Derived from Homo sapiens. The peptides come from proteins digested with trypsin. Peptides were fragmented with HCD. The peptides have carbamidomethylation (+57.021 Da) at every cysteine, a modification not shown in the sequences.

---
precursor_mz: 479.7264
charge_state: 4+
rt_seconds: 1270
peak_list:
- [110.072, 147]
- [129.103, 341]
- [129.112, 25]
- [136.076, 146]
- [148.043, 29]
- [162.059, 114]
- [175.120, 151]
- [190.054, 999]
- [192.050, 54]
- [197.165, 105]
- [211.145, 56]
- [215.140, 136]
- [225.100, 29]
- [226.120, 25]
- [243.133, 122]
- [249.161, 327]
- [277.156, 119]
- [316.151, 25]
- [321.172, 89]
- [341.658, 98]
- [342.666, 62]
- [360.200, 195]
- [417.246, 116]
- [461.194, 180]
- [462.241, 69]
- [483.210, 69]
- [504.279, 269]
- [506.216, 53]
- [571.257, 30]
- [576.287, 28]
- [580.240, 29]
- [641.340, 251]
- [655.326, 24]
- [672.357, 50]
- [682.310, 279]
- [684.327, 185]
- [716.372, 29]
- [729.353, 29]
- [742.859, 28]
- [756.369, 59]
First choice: (ac)-M(ox)IEDNKENKDHSLER
Estimated confidence: 99%
Modifications: acetylation on the N-terminus and oxidation on M1
Formula: C77H126N24O31S
Calculated monoisotopic mass: 1914.8742 Da
Cleavages seen: 7 of 14
Protein match: Tryptophan 5-hydroxylase 1 (TPH1, P17752)
Organism: Homo sapiens
Peak identities: 110.072 (immonium H); 162.059 (a1); 175.120 (y1); 190.054 (b1); 215.140 (internal IE-CO); 225.100 (internal HS); 243.133 (internal IE); 321.172 (y5++); 417.246 (y3); 483.210 (b4-CH4SO); 504.279 (y4); 576.287 (y14+++); 641.340 (y5); 742.859 (y12++); 756.369 (y6)